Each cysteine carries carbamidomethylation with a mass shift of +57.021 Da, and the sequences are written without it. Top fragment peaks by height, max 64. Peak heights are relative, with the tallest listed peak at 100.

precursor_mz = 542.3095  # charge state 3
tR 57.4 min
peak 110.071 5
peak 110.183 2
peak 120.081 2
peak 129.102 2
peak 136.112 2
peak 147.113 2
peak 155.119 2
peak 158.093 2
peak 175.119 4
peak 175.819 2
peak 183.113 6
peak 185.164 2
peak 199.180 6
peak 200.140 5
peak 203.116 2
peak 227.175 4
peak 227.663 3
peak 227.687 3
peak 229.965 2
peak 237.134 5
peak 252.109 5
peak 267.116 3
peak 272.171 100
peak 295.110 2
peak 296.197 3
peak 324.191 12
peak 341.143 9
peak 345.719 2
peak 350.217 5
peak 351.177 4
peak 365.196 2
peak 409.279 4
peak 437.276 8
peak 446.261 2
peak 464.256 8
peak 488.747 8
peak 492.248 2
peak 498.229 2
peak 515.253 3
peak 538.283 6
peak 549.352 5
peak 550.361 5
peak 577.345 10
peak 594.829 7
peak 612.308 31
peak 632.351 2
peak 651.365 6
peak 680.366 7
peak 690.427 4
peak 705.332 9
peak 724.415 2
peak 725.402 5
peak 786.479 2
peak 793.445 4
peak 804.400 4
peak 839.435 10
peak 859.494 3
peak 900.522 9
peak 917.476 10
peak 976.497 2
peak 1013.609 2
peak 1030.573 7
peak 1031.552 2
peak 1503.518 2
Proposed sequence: (-18.01)-EVLLLVHNLPQDPR [favoured]
Neutral mass: 1623.907 Da
Fragment ions:
peak 110.071 5 (imm(H))
peak 110.183 2 (none)
peak 120.081 2 (none)
peak 129.102 2 (none)
peak 136.112 2 (none)
peak 147.113 2 (none)
peak 155.119 2 (none)
peak 158.093 2 (y1-NH3)
peak 175.119 4 (y1)
peak 175.819 2 (none)
peak 183.113 6 (a2)
peak 185.164 2 (none)
peak 199.180 6 (int LL-CO)
peak 200.140 5 (none)
peak 203.116 2 (none)
peak 227.175 4 (int LL)
peak 227.663 3 (none)
peak 227.687 3 (none)
peak 229.965 2 (none)
peak 237.134 5 (int VH)
peak 252.109 5 (int HN)
peak 267.116 3 (none)
peak 272.171 100 (y2)
peak 295.110 2 (none)
peak 296.197 3 (a3)
peak 324.191 12 (b3)
peak 341.143 9 (int PQD)
peak 345.719 2 (none)
peak 350.217 5 (int LVH)
peak 351.177 4 (int VHN)
peak 365.196 2 (none)
peak 409.279 4 (a4)
peak 437.276 8 (b4)
peak 446.261 2 (none)
peak 464.256 8 (none)
peak 488.747 8 (y8^2+)
peak 492.248 2 (none)
peak 498.229 2 (y4-NH3)
peak 515.253 3 (y4)
peak 538.283 6 (y9^2+)
peak 549.352 5 (none)
peak 550.361 5 (b5)
peak 577.345 10 (none)
peak 594.829 7 (y10^2+)
peak 612.308 31 (y5)
peak 632.351 2 (none)
peak 651.365 6 (y11^2+)
peak 680.366 7 (none)
peak 690.427 4 (none)
peak 705.332 9 (none)
peak 724.415 2 (none)
peak 725.402 5 (y6)
peak 786.479 2 (b7)
peak 793.445 4 (none)
peak 804.400 4 (none)
peak 839.435 10 (y7)
peak 859.494 3 (none)
peak 900.522 9 (b8)
peak 917.476 10 (none)
peak 976.497 2 (y8)
peak 1013.609 2 (b9)
peak 1030.573 7 (none)
peak 1031.552 2 (none)
peak 1503.518 2 (none)

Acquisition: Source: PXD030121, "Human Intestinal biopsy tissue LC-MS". The sample under study is from Homo sapiens. Experimental condition: material: colon biopsy tissue; clinical group: severe ulcerative colitis; treatment: none (no infliximab history). Protein cleavage by trypsin. The spectra come from Orbitrap Exploris 480, and fragmentation was by HCD.